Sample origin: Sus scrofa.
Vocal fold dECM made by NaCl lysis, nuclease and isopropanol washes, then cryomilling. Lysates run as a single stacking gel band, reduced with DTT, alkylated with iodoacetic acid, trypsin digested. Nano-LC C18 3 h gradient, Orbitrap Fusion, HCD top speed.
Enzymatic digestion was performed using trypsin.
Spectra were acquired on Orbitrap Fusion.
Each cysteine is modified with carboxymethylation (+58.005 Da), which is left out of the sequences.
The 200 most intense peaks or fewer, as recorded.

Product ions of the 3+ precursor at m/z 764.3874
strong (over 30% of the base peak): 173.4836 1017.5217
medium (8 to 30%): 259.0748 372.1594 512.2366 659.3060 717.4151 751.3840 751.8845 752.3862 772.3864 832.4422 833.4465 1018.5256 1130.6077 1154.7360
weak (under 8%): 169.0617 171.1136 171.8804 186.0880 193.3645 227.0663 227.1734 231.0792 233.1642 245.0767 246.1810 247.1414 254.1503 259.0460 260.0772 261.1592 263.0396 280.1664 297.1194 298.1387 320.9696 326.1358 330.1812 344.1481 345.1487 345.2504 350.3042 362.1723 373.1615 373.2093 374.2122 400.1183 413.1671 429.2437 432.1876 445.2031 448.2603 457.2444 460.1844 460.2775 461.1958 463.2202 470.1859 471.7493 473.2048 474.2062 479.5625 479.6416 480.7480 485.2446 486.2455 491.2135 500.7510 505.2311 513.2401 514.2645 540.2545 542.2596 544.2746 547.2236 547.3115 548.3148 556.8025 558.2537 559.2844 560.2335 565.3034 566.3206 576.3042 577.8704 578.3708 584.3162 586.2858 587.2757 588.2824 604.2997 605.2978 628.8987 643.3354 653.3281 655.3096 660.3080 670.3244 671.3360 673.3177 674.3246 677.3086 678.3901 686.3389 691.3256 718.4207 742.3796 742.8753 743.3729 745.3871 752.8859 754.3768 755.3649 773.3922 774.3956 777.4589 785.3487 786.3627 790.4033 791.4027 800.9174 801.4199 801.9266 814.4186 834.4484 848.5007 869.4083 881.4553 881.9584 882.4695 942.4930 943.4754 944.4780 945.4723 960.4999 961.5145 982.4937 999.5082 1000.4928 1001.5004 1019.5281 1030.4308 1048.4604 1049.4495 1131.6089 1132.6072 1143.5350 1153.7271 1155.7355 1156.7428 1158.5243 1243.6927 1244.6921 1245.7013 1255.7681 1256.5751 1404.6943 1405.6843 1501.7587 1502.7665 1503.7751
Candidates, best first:
1. EDVFLSVPCILGQN(deam)GISDVVK (prob. 99%)
Modifications: deamidation on N14 | Calculated mass: 2290.1403 Da | Precursor mass error: +0.0 ppm | Bonds covered: 17 of 20 | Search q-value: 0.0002
Ions assigned: y2 = 246.1810; y3 = 345.2504; y4 = 460.2775; y5 = 547.3115; y7 = 717.4151; y8 = 832.4422; y9 = 960.4999; y10 = 1017.5217; y11 = 1130.6077; y12 = 1243.6927; y13 = 1404.6943; y14 = 1501.7587; y14 2+ = 751.3840; y15 2+ = 800.9174; b2 = 245.0767; b3 = 344.1481; b4 = 491.2135; b5 = 604.2997; b6 = 691.3256; b7 = 790.4033; b9 = 1048.4604; y9-H2O = 942.4930; y9-NH3 = 943.4754; y9-H2O 2+ = 471.7493; y10-H2O = 999.5082; y10-NH3 = 1000.4928; y10-NH3 2+ = 500.7510; y11-H2O 2+ = 556.8025; y14-H2O 2+ = 742.3796; y14-NH3 2+ = 742.8753; b2-H2O = 227.0663; b3-H2O = 326.1358; b4-H2O = 473.2048; b5-H2O = 586.2858; b6-H2O = 673.3177; b7-H2O = 772.3864; b10-H2O = 1143.5350; a4 = 463.2202; a5 = 576.3042; internal LG = 171.1136; internal GQ = 186.0880; internal IL = 227.1734; internal PC-CO = 231.0792; internal FL-CO = 233.1642; internal PC = 259.0748; internal FL = 261.1592; internal DVF = 362.1723; internal PCI = 372.1594; internal PCIL = 485.2446; internal PCILGQ = 670.3244; internal PC 13C = 260.0772; b3 13C = 345.1487; internal PCI 13C = 373.1615; b4-H2O 13C = 474.2062; internal PCIL 13C = 486.2455; y5 13C = 548.3148; b5 13C = 605.2978; b6-H2O 13C = 674.3246; y7 13C = 718.4207; y14-NH3 2+ 13C = 743.3729; y14 2+ 13C = 751.8845; y14 2+ 13C2 = 752.3862; y14 2+ 13C3 = 752.8859; b7-H2O 13C = 773.3922; b7-H2O 13C2 = 774.3956; b7 13C = 791.4027; y15 2+ 13C = 801.4199; y15 2+ 13C2 = 801.9266; y8 13C = 833.4465; y8 13C2 = 834.4484; y9-NH3 13C = 944.4780; y10-NH3 13C = 1001.5004; y10 13C = 1018.5256; y10 13C2 = 1019.5281; y11 13C = 1131.6089; y11 13C2 = 1132.6072; y12 13C = 1244.6921; y12 13C2 = 1245.7013; y14 13C = 1502.7665; y14 13C2 = 1503.7751